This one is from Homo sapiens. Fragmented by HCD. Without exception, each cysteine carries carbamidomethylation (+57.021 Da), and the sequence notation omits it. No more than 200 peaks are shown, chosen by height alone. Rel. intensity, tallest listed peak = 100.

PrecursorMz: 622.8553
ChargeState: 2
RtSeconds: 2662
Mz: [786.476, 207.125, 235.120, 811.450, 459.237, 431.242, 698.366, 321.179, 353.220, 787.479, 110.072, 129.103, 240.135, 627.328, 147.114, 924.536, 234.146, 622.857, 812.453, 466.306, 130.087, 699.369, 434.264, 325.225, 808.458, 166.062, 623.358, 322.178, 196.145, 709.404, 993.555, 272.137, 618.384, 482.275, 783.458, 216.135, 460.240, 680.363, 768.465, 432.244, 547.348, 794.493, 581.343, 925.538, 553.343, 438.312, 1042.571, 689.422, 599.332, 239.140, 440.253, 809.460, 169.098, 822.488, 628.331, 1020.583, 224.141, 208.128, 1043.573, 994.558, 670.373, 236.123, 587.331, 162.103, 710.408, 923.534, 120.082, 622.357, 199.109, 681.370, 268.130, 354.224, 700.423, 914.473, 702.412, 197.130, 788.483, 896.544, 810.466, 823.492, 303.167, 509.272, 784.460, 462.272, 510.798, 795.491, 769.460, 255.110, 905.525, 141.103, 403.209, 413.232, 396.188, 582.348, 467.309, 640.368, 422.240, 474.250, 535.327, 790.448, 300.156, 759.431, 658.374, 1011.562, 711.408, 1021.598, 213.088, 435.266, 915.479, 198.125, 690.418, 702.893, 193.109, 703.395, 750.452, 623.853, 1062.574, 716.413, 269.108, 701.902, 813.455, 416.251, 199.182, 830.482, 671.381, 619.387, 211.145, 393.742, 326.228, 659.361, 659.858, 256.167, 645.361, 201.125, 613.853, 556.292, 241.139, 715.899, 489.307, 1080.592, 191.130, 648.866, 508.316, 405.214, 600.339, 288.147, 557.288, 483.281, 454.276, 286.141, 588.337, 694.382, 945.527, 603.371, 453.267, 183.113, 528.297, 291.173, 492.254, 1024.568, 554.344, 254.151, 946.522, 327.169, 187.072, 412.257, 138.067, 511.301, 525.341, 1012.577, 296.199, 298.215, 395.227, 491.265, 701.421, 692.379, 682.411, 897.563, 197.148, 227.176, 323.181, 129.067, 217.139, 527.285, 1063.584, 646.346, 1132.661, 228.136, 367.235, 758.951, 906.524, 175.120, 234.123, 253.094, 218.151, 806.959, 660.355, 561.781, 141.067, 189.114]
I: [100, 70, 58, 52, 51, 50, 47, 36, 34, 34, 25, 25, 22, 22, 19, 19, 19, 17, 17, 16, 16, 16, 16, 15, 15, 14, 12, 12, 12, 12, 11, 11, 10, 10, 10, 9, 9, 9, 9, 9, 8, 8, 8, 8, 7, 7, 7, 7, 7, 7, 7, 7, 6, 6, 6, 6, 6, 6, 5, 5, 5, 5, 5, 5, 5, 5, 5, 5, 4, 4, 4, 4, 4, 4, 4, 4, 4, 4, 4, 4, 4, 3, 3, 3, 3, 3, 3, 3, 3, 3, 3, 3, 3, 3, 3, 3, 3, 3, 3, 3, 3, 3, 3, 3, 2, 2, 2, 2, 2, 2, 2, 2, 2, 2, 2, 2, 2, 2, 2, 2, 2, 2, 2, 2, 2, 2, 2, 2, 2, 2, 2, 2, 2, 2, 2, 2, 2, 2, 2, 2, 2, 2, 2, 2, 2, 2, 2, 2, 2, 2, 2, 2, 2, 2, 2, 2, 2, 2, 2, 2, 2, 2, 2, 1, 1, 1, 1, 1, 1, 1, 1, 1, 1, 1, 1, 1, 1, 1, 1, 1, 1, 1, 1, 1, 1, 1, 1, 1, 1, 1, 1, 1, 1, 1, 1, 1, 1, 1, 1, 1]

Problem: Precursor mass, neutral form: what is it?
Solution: Evaluating 2 × (m/z − 1.00728) gives 1243.696 Da.

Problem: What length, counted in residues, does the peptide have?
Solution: Residue count: 12.

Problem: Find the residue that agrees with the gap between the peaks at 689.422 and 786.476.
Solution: Gap: 97.054 | Match: proline (P) | Residue mass: 97.053

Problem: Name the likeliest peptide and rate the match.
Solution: [Gln->pyro-Glu]-QLPHPAALISSK (0.99)

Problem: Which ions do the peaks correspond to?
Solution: H immonium (110.072), y1-H2O (129.103), y1-NH3 (130.087), internal PA-CO (141.103), y1 (147.114), internal PA (169.098), internal IS-H2O (183.113), a2 (197.130), internal LI-CO (199.182), internal IS (201.125), internal PH-CO (207.125), internal PH-CO M+1 (208.128), internal LP (211.145), y2-H2O (216.135), y2-H2O M+1 (217.139), internal LI (227.176), y2 (234.146), internal PH (235.120), internal PH M+1 (236.123), internal PAA (240.135), internal PAA M+1 (241.139), internal AAL (256.167), internal ALI (298.215), y3-H2O (303.167), y3 (321.179), internal PAAL (353.220), internal PAAL M+1 (354.224), y8^2+ (393.742), internal PHPA (403.209), y4-H2O (416.251), a4 (431.242), a4 M+1 (432.244), y4 (434.264), y4 M+1 (435.266), y9-H2O^2+ (453.267), b4 (459.237), b4 M+1 (460.240), y9^2+ (462.272), internal PAALI (466.306), internal PAALI M+1 (467.309), internal PHPAA (474.250), y10^2+ (510.798), y10^2+ M+1 (511.301), a5 (528.297), y5 (547.348), b5 (556.292), internal PHPAAL (587.331), internal PHPAAL M+1 (588.337), a6 (599.332), a6 M+1 (600.339), prec-H2O^2+ (613.853), y6 (618.384), y6 M+1 (619.387), prec^2+ (622.857), prec^2+ M+1 (623.358), b6 (627.328), b6 M+1 (628.331), a7 (670.373), a7 M+1 (671.381), y7 (689.422), b7 (698.366), b7 M+1 (699.369), y8-H2O (768.465), a8 (783.458), a8 M+1 (784.460), y8 (786.476), y8 M+1 (787.479), y8 M+2 (788.483), b8 (811.450), b8 M+1 (812.453), b8 M+2 (813.455), a9 (896.544), y9-H2O (905.525), y9-H2O M+1 (906.524), y9 (923.534), b9 (924.536), b9 M+1 (925.538), b10-H2O (993.555), b10-H2O M+1 (994.558), b10 (1011.562), y10 (1020.583), b11-H2O (1080.592)